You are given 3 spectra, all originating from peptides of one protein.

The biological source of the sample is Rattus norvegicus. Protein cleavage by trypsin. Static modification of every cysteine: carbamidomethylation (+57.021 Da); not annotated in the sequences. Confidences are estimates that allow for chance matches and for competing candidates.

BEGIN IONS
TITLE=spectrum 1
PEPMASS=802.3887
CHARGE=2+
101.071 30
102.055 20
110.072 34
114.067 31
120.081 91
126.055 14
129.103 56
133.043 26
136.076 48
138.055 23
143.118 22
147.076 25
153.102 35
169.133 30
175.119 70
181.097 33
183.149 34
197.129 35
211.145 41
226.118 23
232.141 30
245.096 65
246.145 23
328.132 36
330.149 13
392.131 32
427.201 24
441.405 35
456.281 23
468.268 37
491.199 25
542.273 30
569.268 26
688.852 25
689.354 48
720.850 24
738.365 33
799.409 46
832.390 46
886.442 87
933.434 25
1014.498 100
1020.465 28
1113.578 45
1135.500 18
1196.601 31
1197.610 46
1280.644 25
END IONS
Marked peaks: 101.071 immonium Q, 120.081 immonium F, 136.076 immonium Y, 169.133 a2, 175.119 y1, 197.129 b2, 392.131 PM[Oxidation]M[Oxidation] internal, 427.201 b4-CH4SO, 491.199 b4, 542.273 y4, 799.409 y7, 886.442 y8, 1014.498 y9, 1113.578 y10, 1196.601 y11-CH4SO
Interpretation: VPM[Oxidation]M[Oxidation]VQSGSIGYFR
How sure: firm, 99%
Competing matches: none

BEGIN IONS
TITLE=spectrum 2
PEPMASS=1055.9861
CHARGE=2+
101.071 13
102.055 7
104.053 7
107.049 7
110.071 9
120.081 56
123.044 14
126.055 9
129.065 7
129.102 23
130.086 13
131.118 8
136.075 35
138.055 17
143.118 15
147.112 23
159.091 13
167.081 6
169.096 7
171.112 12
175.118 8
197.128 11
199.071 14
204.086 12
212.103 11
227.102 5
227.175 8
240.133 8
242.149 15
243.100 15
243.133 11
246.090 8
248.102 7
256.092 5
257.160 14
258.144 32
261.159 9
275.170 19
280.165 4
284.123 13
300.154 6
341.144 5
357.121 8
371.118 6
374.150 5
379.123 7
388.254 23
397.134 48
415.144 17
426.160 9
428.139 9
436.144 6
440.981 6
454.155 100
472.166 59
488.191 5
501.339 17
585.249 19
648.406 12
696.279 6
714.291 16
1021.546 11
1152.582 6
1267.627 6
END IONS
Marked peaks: 101.071 immonium Q, 102.055 immonium E, 104.053 immonium M, 120.081 immonium F, 129.102 y1-H2O, 130.086 y1-NH3, 143.118 GL-CO internal, 147.112 y1, 171.112 GL internal, 199.071 b2, 227.175 LL internal, 242.149 LQ internal, 243.133 LE internal, 246.090 MN internal, 257.160 y2-H2O, 258.144 y2-NH3, 261.159 FL internal, 275.170 y2, 300.154 GLE internal, 374.150 MGNA internal, 388.254 y3, 397.134 b4-H2O, 415.144 b4, 454.155 b5-H2O, 472.166 b5, 501.339 y4, 585.249 b6, 648.406 y5, 696.279 b7-H2O, 714.291 b7, 1021.546 y9, 1152.582 y10
Interpretation: [Gln->pyro-Glu]-QSDTGLEMNMGNAMFLLQK
How sure: firm, 99%
Competing matches: none

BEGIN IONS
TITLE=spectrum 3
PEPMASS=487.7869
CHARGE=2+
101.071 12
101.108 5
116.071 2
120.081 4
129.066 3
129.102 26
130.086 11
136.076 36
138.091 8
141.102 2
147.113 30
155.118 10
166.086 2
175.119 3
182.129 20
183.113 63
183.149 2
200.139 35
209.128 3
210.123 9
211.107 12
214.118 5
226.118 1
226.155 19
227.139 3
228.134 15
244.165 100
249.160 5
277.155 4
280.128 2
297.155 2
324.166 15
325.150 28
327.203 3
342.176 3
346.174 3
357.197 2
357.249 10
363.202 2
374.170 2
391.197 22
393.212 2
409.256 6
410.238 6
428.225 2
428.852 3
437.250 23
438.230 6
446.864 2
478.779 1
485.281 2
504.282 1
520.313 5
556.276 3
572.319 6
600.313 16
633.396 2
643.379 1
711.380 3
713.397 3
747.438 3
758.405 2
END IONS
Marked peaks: 101.071 a1, 101.108 immonium K, 129.102 y1-H2O, 130.086 y1-NH3, 136.076 immonium Y, 147.113 y1, 200.139 a2, 210.123 b2-H2O, 211.107 b2-NH3, 214.118 VN internal, 226.155 y2-H2O, 227.139 y2-NH3, 228.134 b2, 244.165 y2, 249.160 LY-CO internal, 277.155 LY internal, 324.166 b3-H2O, 325.150 b3-NH3, 327.203 VNL internal, 342.176 b3, 357.249 y3, 391.197 NLY internal, 437.250 b4-H2O, 438.230 b4-NH3, 478.779 precursor-H2O 2+, 504.282 NLYI internal, 520.313 y4, 600.313 b5-H2O, 633.396 y5, 713.397 b6-H2O, 747.438 y6
Interpretation: QVNLYIPK
How sure: firm, 99%
Competing matches: none

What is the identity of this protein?
Corticosteroid-binding globulin (Serpina6, P31211).

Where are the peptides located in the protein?
QSDTGLEMNMGNAMFLLQK (110-128), VPMMVQSGSIGYFR (223-236), QVNLYIPK (288-295).

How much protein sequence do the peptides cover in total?
41 of 396 amino acid residues (10%).